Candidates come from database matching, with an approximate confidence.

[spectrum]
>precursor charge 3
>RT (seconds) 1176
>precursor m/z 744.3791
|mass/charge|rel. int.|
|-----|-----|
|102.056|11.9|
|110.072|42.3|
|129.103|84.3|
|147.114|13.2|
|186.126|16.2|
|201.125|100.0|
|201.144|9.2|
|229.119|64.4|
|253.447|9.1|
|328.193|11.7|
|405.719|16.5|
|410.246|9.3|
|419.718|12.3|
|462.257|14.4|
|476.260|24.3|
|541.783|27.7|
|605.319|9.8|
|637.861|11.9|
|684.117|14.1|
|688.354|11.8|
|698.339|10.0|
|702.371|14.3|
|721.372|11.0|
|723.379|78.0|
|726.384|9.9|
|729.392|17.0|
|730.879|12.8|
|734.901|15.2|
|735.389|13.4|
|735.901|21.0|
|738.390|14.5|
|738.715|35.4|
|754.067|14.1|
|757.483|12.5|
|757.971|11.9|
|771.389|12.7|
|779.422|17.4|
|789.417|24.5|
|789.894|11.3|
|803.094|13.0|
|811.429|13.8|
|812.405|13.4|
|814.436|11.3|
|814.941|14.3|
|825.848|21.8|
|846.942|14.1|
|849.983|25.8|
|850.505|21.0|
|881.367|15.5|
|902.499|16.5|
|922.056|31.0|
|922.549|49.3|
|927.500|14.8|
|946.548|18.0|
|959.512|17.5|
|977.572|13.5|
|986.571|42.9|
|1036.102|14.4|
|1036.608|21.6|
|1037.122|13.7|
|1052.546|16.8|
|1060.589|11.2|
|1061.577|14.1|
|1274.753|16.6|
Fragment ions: [(102.056, "imm E"), (110.072, "imm H"), (129.103, "y1-H2O"), (147.114, "y1"), (419.718, "b8^2"), (476.260, "b9^2"), (541.783, "b10^2"), (688.354, "y11-H2O^2"), (721.372, "b13^2"), (738.390, "precursor-H2O^3"), (738.715, "precursor-NH3^3"), (789.894, "b14^2")]
Suggested sequence: SGIGRETHLMMLDHYSQKK (0.90)
Modifications: none
Cleavages seen: 6 of 18
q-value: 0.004
Source protein: Aldehyde dehydrogenase B (DEACI_0771, A0A8S0WW96)
Protein positions: 459-477
Taxon: Acididesulfobacillus acetoxydans
Neutral mass: 2230.115 Da
Order not fixed by the main ion series: S1-H8, M11-D13, Y15-K18

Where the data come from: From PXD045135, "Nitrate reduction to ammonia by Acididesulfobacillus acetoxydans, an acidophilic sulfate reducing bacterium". Derived from Acididesulfobacillus acetoxydans. Experimental condition: strain: DSM 29876; material: cells; medium: anoxic basal medium with glycerol and yeast extract; time: mid-exponential phase; treatment: sulfate as electron acceptor (20 mM sulfate). Digestion was done with trypsin. These are HCD spectra acquired on Orbitrap Exploris 480.